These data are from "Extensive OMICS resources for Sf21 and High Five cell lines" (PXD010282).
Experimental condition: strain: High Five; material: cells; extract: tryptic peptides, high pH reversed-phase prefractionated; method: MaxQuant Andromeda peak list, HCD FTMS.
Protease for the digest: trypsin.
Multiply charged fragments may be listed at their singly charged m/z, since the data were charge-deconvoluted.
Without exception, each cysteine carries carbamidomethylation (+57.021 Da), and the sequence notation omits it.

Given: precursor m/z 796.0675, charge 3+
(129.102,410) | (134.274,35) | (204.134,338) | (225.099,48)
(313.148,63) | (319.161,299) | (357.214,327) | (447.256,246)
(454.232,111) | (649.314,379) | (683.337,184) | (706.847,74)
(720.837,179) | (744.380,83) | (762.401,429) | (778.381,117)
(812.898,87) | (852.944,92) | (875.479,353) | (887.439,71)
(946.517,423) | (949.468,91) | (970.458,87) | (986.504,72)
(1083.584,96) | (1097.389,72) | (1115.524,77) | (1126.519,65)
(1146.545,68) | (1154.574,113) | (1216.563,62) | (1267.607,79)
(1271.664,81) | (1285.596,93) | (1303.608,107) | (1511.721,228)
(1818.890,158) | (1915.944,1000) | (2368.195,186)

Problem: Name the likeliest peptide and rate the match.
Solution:
1. KLDNPN[Deamidated]GFVETSHAIISDKDGK (fairly confident, 95%)

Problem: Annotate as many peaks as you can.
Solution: y2 at 204.134, y3 at 319.161, y4 at 447.256, y6 at 649.314, y7 at 762.401, y8 at 875.479, y9 at 946.517, y10 at 1083.584, y12 at 1271.664, y17 at 1818.890, y18 at 1915.944, b3 at 357.214, b6 at 683.337, b8 at 887.439, b9 at 986.504, b10 at 1115.524, b11 at 1216.563, b12 at 1303.608, b13²⁺ at 720.837, b14 at 1511.721, b15²⁺ at 812.898, b18²⁺ at 970.458, y1-H2O at 129.102, y7-H2O at 744.380, y18-H2O²⁺ at 949.468, b4-NH3 at 454.232, b12-H2O at 1285.596, SH internal at 225.099

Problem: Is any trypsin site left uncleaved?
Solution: 2 altogether: after K1 and K19.

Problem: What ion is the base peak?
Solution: The peak at m/z 1915.944 comes from y18, that is, the last 18 residues (PNGFVETSHAIISDKDGK), charge 1+.

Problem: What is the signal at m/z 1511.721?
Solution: The ion at m/z 1511.721 is b14, corresponding to the first 14 residues (KLDNPNGFVETSHA), charge 1+.

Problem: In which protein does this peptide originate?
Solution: Protein 4.1 homolog isoform X1 (LOC113494423, A0A7E5VJS5, Trichoplusia ni), residues 1011 to 1032.